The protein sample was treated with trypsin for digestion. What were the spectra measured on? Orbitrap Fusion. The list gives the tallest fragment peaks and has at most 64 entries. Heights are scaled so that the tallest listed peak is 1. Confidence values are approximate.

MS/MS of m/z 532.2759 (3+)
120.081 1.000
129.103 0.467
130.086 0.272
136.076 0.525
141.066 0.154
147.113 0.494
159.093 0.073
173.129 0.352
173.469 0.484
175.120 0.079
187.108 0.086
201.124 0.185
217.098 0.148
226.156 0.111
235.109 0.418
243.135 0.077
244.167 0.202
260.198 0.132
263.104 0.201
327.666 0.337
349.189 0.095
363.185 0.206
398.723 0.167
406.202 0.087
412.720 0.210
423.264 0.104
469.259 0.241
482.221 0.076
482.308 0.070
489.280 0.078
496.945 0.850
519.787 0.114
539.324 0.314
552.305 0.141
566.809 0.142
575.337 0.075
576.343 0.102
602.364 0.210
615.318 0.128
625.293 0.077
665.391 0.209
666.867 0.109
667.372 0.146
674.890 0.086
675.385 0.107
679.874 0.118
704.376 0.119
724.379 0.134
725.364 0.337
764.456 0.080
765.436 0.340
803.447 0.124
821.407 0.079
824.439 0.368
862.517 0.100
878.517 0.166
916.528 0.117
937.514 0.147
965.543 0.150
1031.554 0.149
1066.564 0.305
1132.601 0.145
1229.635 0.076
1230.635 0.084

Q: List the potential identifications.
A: FDSLTDLVEHYKK
Certainty: confident

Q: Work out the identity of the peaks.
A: 120.081 = F immonium, 129.103 = y1-18, 130.086 = y1-17, 136.076 = Y immonium, 147.113 = y1, 235.109 = a2, 263.104 = b2, 566.809 = y9^2, 575.337 = y4, 666.867 = y11^2, 667.372 = y11^2+i, 704.376 = y5, 724.379 = y12^2, 803.447 = y6, 916.528 = y7, 1031.554 = y8, 1132.601 = y9

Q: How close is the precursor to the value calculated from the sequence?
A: Against the calculated m/z of 532.2752, the error is +1.3 ppm.

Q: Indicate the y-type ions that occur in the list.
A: y1, y4, y5, y6, y7, y8, y9, y11 and y12.